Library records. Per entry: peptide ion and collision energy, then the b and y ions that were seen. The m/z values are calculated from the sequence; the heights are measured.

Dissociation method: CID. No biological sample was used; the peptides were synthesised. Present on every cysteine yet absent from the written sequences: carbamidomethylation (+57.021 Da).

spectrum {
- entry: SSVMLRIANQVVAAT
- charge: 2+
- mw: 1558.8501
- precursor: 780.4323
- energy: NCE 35
MZ & Relative & ion \\
361.208 & 1 & y4 \\
460.277 & 1 & y5 \\
550.798 & 4 & b10++ \\
578.346 & 2 & y11++ \\
588.335 & 1 & y6 \\
600.332 & 21 & b11++ \\
649.866 & 38 & b12++ \\
674.365 & 4 & b6 \\
685.385 & 85 & b13++ \\
693.400 & 1 & y13++ \\
702.378 & 5 & y7 \\
720.903 & 100 & b14++ \\
773.415 & 2 & y8 \\
858.487 & 11 & b8 \\
972.530 & 3 & b9 \\
1100.588 & 6 & b10 \\
1199.656 & 9 & b11 \\
1298.725 & 15 & b12 \\
1369.762 & 2 & b13 \\
}

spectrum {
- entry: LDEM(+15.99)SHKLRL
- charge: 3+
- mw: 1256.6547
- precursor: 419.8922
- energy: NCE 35
MZ & Relative & ion \\
201.147 & 9 & y3++ \\
229.118 & 16 & b2 \\
265.195 & 2 & y4++ \\
333.724 & 2 & y5++ \\
358.161 & 1 & b3 \\
365.147 & 1 & b6++ \\
377.240 & 2 & y6++ \\
401.287 & 4 & y3 \\
450.758 & 8 & y7++ \\
515.279 & 100 & y8++ \\
529.382 & 2 & y4 \\
563.787 & 7 & b9++ \\
572.793 & 89 & y9++ \\
}

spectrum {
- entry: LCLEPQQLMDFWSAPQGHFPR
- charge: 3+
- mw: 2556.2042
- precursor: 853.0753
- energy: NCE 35
MZ & Relative & ion \\
274.122 & 5 & b2 \\
387.206 & 4 & b3 \\
419.240 & 1 & y3 \\
516.249 & 7 & b4 \\
665.328 & 2 & y11++ \\
788.362 & 3 & y13++ \\
838.432 & 4 & y7 \\
844.904 & 2 & y14++ \\
909.469 & 3 & y8 \\
972.962 & 1 & y16++ \\
996.501 & 2 & y9 \\
1021.489 & 100 & y17++ \\
1086.010 & 23 & y18++ \\
1142.552 & 55 & y19++ \\
1143.527 & 26 & b19++ \\
1222.567 & 1 & y20++ \\
1228.570 & 1 & b10 \\
1329.649 & 1 & y11 \\
}

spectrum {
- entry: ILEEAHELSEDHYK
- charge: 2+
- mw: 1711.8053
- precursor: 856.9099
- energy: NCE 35
MZ & Relative & ion \\
310.176 & 13 & y2 \\
356.218 & 4 & b3 \\
446.214 & 4 & y7++ \\
447.235 & 43 & y3 \\
485.261 & 6 & b4 \\
511.761 & 6 & b9++ \\
556.298 & 6 & b5 \\
562.262 & 25 & y4 \\
579.265 & 11 & y9++ \\
614.783 & 8 & y10++ \\
633.796 & 4 & b11++ \\
679.305 & 25 & y11++ \\
691.305 & 19 & y5 \\
693.357 & 51 & b6 \\
702.326 & 64 & b12++ \\
743.826 & 45 & y12++ \\
778.337 & 60 & y6 \\
783.857 & 75 & b13++ \\
800.368 & 21 & y13++ \\
822.399 & 62 & b7 \\
891.421 & 55 & y7 \\
935.483 & 49 & b8 \\
1020.463 & 58 & y8 \\
1022.515 & 17 & b9 \\
1151.558 & 21 & b10 \\
1157.522 & 87 & y9 \\
1228.559 & 36 & y10 \\
1266.585 & 100 & b11 \\
1357.602 & 11 & y11 \\
1403.644 & 25 & b12 \\
1486.645 & 13 & y12 \\
1566.707 & 4 & b13 \\
}

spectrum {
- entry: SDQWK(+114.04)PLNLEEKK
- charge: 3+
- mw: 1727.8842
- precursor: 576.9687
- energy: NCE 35
MZ & Relative & ion \\
203.066 & 13 & b2 \\
275.208 & 16 & y2 \\
323.692 & 3 & y5++ \\
331.125 & 15 & b3 \\
380.714 & 9 & y6++ \\
404.250 & 5 & y3 \\
428.701 & 9 & b6++ \\
437.256 & 1 & y7++ \\
485.782 & 98 & y8++ \\
517.204 & 19 & b4 \\
533.293 & 25 & y4 \\
542.265 & 8 & b8++ \\
598.807 & 8 & b9++ \\
606.851 & 100 & y9++ \\
646.377 & 11 & y5 \\
663.328 & 2 & b10++ \\
699.891 & 100 & y10++ \\
727.849 & 8 & b11++ \\
759.342 & 29 & b5 \\
760.420 & 31 & y6 \\
763.920 & 39 & y11++ \\
791.897 & 3 & b12++ \\
821.433 & 5 & y12++ \\
856.395 & 1 & b6 \\
873.504 & 2 & y7 \\
969.479 & 3 & b7 \\
970.557 & 19 & y8 \\
}

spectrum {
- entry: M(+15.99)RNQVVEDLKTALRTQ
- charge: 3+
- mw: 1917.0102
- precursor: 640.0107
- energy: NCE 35
MZ & Relative & ion \\
372.695 & 4 & b6++ \\
404.225 & 6 & y3 \\
409.248 & 12 & y7++ \\
437.216 & 2 & b7++ \\
465.790 & 34 & y8++ \\
494.729 & 8 & b8++ \\
517.309 & 16 & y4 \\
523.304 & 10 & y9++ \\
546.245 & 6 & b4 \\
551.271 & 4 & b9++ \\
587.825 & 4 & y10++ \\
588.346 & 30 & y5 \\
615.319 & 6 & b10++ \\
645.314 & 8 & b5 \\
665.843 & 10 & b11++ \\
689.394 & 100 & y6 \\
701.361 & 4 & b12++ \\
744.382 & 14 & b6 \\
757.903 & 4 & b13++ \\
807.944 & 4 & y14++ \\
817.489 & 20 & y7 \\
835.954 & 8 & b14++ \\
873.425 & 12 & b7 \\
886.478 & 4 & b15++ \\
988.452 & 46 & b8 \\
1045.600 & 2 & y9 \\
1101.536 & 24 & b9 \\
}

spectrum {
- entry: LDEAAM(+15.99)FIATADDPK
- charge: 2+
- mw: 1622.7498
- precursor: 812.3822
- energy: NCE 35
MZ & Relative & ion \\
244.166 & 17 & y2 \\
358.161 & 4 & b3 \\
359.193 & 8 & y3 \\
429.198 & 6 & b4 \\
474.219 & 13 & y4 \\
500.235 & 8 & b5 \\
545.257 & 27 & y5 \\
562.768 & 1 & y10++ \\
598.287 & 2 & y11++ \\
646.304 & 51 & y6 \\
647.271 & 26 & b6 \\
698.327 & 15 & y13++ \\
717.341 & 100 & y7 \\
755.840 & 4 & y14++ \\
794.339 & 22 & b7 \\
830.425 & 44 & y8 \\
907.423 & 44 & b8 \\
977.494 & 59 & y9 \\
978.460 & 49 & b9 \\
1079.508 & 12 & b10 \\
1124.529 & 50 & y10 \\
1150.545 & 9 & b11 \\
1195.566 & 34 & y11 \\
1265.572 & 13 & b12 \\
1266.604 & 24 & y12 \\
1380.599 & 38 & b13 \\
1395.646 & 2 & y13 \\
}

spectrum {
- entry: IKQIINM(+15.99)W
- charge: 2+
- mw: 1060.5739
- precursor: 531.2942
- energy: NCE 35
MZ & Relative & ion \\
205.097 & 10 & y1 \\
242.186 & 11 & b2 \\
352.133 & 18 & y2 \\
355.732 & 3 & b6++ \\
370.245 & 9 & b3 \\
429.249 & 4 & b7++ \\
466.175 & 100 & y3 \\
483.329 & 34 & b4 \\
579.260 & 35 & y4 \\
596.413 & 87 & b5 \\
692.344 & 8 & y5 \\
710.456 & 8 & b6 \\
820.402 & 24 & y6 \\
857.491 & 22 & b7 \\
948.497 & 3 & y7 \\
}

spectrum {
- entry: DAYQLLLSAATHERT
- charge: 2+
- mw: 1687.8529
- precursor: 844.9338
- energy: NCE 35
MZ & Relative & ion \\
276.167 & 3 & y2 \\
350.135 & 3 & b3 \\
405.209 & 7 & y3 \\
478.193 & 5 & b4 \\
542.268 & 13 & y4 \\
591.277 & 17 & b5 \\
606.341 & 2 & y11++ \\
642.833 & 4 & b12++ \\
643.316 & 25 & y5 \\
670.370 & 5 & y12++ \\
704.361 & 19 & b6 \\
707.354 & 8 & b13++ \\
714.353 & 34 & y6 \\
751.902 & 12 & y13++ \\
785.390 & 100 & y7 \\
787.420 & 26 & y14++ \\
817.445 & 23 & b7 \\
872.422 & 71 & y8 \\
904.477 & 10 & b8 \\
975.515 & 7 & b9 \\
985.506 & 52 & y9 \\
1046.552 & 5 & b10 \\
1098.590 & 35 & y10 \\
1147.599 & 3 & b11 \\
1211.674 & 15 & y11 \\
1284.658 & 4 & b12 \\
1339.733 & 3 & y12 \\
1413.701 & 4 & b13 \\
}

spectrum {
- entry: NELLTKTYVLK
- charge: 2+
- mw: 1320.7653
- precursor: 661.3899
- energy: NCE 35
MZ & Relative & ion \\
244.093 & 2 & b2 \\
260.197 & 42 & y2 \\
357.177 & 2 & b3 \\
359.265 & 24 & y3 \\
376.239 & 1 & y6++ \\
400.729 & 1 & b7++ \\
426.763 & 2 & y7++ \\
522.329 & 54 & y4 \\
531.795 & 28 & b9++ \\
571.309 & 2 & b5 \\
588.337 & 7 & b10++ \\
604.368 & 55 & y10++ \\
623.376 & 100 & y5 \\
699.404 & 9 & b6 \\
800.451 & 17 & b7 \\
963.515 & 9 & b8 \\
965.603 & 8 & y8 \\
1062.583 & 26 & b9 \\
1175.667 & 46 & b10 \\
}

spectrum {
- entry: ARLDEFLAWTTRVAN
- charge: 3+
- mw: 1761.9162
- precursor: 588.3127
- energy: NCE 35
MZ & Relative & ion \\
204.098 & 4 & y2 \\
303.166 & 4 & y3 \\
331.185 & 1 & y6++ \\
423.229 & 4 & b7++ \\
424.225 & 9 & y7++ \\
456.257 & 2 & b4 \\
459.267 & 16 & y4 \\
459.743 & 4 & y8++ \\
551.788 & 11 & b9++ \\
560.315 & 13 & y5 \\
602.311 & 7 & b10++ \\
652.835 & 4 & b11++ \\
661.363 & 12 & y6 \\
730.886 & 18 & b12++ \\
732.367 & 3 & b6 \\
780.420 & 64 & b13++ \\
815.939 & 100 & b14++ \\
845.452 & 5 & b7 \\
846.447 & 2 & y14++ \\
847.442 & 6 & y7 \\
916.489 & 8 & b8 \\
918.479 & 1 & y8 \\
}

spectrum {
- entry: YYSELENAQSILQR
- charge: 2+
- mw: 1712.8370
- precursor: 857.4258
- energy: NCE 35
MZ & Relative & ion \\
303.178 & 16 & y2 \\
327.134 & 7 & b2 \\
414.166 & 5 & b3 \\
416.262 & 85 & y3 \\
465.262 & 1 & y8++ \\
529.346 & 30 & y4 \\
543.209 & 6 & b4 \\
586.325 & 5 & y10++ \\
616.378 & 100 & y5 \\
650.846 & 1 & y11++ \\
656.293 & 13 & b5 \\
694.362 & 27 & y12++ \\
744.436 & 78 & y6 \\
775.894 & 4 & y13++ \\
785.335 & 19 & b6 \\
815.473 & 48 & y7 \\
899.378 & 9 & b7 \\
929.516 & 86 & y8 \\
970.415 & 25 & b8 \\
1058.559 & 89 & y9 \\
1098.474 & 33 & b9 \\
1171.643 & 39 & y10 \\
1185.506 & 11 & b10 \\
1298.590 & 25 & b11 \\
1300.686 & 13 & y11 \\
1387.718 & 23 & y12 \\
1411.674 & 12 & b12 \\
1539.733 & 11 & b13 \\
}